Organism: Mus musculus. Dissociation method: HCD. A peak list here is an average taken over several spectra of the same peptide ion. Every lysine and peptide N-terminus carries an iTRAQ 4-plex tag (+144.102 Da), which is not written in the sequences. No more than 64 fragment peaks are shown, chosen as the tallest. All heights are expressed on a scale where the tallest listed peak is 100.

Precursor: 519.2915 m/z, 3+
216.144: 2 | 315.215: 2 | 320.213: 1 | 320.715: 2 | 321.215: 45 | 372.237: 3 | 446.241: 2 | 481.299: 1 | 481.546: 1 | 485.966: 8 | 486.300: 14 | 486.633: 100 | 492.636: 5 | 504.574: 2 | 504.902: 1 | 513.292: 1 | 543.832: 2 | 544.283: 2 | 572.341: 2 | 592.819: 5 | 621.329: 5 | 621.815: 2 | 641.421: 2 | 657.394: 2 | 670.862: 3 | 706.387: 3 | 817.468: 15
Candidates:
1. AVGPPPAT(+79.97)PPRK (highly likely)
Modified residues: phosphorylation on T8; Chemical formula: C62[13C]6H115N18[15N]2O19P; Residues the ladder does not order: P4-T8, P9-K12
Explained peaks: [(216.144, "b1"), (315.215, "b2"), (321.215, "y4++"), (372.237, "b3"), (486.633, "prec-H3PO4+++"), (513.292, "prec-H2O+++"), (543.832, "y9-H3PO4++"), (572.341, "y10-H3PO4++"), (592.819, "y9++"), (621.329, "y10++"), (641.421, "y4"), (670.862, "y11++"), (817.468, "b8-H3PO4")]